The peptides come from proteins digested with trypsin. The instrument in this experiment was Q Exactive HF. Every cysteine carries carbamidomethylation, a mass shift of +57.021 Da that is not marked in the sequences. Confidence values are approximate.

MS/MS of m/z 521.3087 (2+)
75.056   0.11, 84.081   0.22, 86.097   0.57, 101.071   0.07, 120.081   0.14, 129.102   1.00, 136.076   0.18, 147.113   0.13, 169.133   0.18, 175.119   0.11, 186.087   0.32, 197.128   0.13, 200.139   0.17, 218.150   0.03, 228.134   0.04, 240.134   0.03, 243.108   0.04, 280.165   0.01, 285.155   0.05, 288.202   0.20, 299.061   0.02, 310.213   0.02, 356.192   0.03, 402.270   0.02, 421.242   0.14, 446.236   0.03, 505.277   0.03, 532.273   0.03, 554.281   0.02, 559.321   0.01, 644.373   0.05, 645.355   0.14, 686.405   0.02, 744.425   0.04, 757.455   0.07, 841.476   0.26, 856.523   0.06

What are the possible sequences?
1) GQVLNQIAAK | almost certain

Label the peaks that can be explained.
- 84.08: imm K-NH3
- 86.10: imm L/I
- 101.07: imm Q
- 129.10: y1-H2O
- 147.11: y1
- 186.09: b2
- 200.14: y2-H2O
- 218.15: y2
- 285.16: b3
- 356.19: LNQ internal
- 402.27: y4
- 644.37: y6
- 757.46: y7
- 856.52: y8

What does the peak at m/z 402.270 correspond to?
What appears at m/z 402.270 is y4, namely the last 4 residues (IAAK), charge 1+.

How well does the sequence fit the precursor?
The theoretical value, m/z 521.3062, yields a relative error of +4.8 ppm.

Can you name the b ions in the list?
b2 and b3.

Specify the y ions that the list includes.
y1, y2, y4, y6, y7 and y8.